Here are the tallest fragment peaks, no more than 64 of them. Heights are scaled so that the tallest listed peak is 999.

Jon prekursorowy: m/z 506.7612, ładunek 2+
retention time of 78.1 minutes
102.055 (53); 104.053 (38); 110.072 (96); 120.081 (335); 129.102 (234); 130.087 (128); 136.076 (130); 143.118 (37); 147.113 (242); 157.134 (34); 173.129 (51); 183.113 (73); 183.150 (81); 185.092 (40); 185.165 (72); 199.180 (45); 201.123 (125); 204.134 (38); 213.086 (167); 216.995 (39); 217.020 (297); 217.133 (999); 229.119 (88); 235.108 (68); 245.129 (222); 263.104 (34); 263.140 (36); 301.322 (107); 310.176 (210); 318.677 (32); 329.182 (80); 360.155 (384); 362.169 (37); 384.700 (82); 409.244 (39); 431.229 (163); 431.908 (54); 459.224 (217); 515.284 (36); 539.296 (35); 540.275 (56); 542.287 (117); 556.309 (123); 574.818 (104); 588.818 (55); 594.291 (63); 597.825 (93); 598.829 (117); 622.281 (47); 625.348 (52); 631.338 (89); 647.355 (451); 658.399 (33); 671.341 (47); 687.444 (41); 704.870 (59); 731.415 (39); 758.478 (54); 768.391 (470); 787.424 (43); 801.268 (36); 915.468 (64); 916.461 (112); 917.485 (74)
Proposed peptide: PFPDFVYK
How sure: confident, 99%
Modifications: none | Formula: C52H69N9O12 | Calculated monoisotopic mass: 1011.5066 Da | Error: +1.3 ppm | Matched intensity: 56% | Bond coverage: 7 of 7 | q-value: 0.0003 | Protein match: Dihydropyrimidinase-related protein 2 (Dpysl2, O08553) | Taxon: Mus musculus | Residues the ladder does not order: none
Interpreted peaks: a2 (217.133) | y6 (768.391) | int FPD (360.155) | F immonium (120.081) | y1 (147.113) | y1-H2O (129.102) | b2 (245.129) | int PDFV (459.224) | y2 (310.176) | int PD (213.086) | Y immonium (136.076) | y1-NH3 (130.087) | y4 (556.309) | y6^2 (384.700) | int DF-CO (235.108) | y7 (915.468) | y5 (671.341) | int PD-CO (185.092) | y3 (409.244) | int DFV (362.169) | int VY (263.140) | int DF (263.104)

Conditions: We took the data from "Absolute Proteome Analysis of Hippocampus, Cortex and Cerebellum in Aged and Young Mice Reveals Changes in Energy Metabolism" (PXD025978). Taxon: Mus musculus. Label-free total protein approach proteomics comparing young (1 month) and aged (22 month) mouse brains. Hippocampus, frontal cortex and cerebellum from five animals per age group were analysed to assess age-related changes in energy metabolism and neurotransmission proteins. Conditions of this sample: strain: C57BL/10J; extract: SDS lysate, MED FASP LysC and trypsin digest. Proteolysis was carried out with trypsin. Acquired on Q Exactive HF with HCD.